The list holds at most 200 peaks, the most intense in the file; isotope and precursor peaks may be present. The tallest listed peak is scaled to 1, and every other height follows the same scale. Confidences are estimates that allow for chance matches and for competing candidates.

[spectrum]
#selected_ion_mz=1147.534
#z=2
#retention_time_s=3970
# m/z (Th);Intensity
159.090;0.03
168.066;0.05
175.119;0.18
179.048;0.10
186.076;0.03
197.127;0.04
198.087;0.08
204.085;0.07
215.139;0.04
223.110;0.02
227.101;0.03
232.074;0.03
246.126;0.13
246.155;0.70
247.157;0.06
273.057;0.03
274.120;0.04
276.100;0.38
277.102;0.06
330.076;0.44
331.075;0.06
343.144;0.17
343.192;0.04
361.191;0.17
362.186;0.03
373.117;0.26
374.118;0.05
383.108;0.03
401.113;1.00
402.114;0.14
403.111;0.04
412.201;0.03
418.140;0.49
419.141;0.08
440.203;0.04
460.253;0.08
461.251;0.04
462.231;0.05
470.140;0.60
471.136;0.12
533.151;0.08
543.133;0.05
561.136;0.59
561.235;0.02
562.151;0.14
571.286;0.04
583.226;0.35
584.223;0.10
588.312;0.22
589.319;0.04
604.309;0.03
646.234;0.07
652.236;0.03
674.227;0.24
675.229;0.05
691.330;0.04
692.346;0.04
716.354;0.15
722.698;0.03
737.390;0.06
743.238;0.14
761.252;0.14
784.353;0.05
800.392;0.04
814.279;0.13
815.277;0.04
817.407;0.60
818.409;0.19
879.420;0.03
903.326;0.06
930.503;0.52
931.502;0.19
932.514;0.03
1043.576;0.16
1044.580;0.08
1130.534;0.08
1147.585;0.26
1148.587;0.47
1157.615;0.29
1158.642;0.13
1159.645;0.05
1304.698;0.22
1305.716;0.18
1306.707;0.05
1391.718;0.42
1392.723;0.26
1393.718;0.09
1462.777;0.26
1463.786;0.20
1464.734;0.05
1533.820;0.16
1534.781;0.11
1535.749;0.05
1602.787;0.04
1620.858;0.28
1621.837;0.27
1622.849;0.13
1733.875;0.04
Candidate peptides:
- C[Pyro-carbamidomethyl]EGAC[Carbamidomethyl]ISAASFNIITQQVDAR (confidence 75%)
Explained peaks:
y1: 175.119
internal IT-H2O: 197.127
internal IT: 215.139
internal AC[Carbamidomethyl]: 232.074
internal C[Carbamidomethyl]I-CO: 246.126
y2: 246.155
y2 M+1: 247.157
b2: 273.057
internal C[Carbamidomethyl]I: 274.120
b3: 330.076
b3 M+1: 331.075
a4: 373.117
a4 M+1: 374.118
b4-H2O: 383.108
b4: 401.113
b4 M+1: 402.114
internal EGAC[Carbamidomethyl]: 418.140
internal EGAC[Carbamidomethyl] M+1: 419.141
y4: 460.253
a5: 533.151
b5-H2O: 543.133
b5: 561.136
y5-NH3: 571.286
y5: 588.312
y5 M+1: 589.319
a6: 646.234
b6: 674.227
b6 M+1: 675.229
y6: 716.354
b7-H2O: 743.238
b7: 761.252
y7-NH3: 800.392
b8-H2O: 814.279
b8-H2O M+1: 815.277
y7: 817.407
y7 M+1: 818.409
b9: 903.326
y8: 930.503
y8 M+1: 931.502
y9: 1043.576
y9 M+1: 1044.580
y10: 1157.615
y11: 1304.698
y12: 1391.718
y12 M+1: 1392.723
y12 M+2: 1393.718
y13: 1462.777
y13 M+1: 1463.786
y14: 1533.820
y15: 1620.858

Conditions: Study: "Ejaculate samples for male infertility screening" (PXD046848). The sample under study is from Homo sapiens. The sample was digested using trypsin. Instrument of acquisition: Q Exactive HF.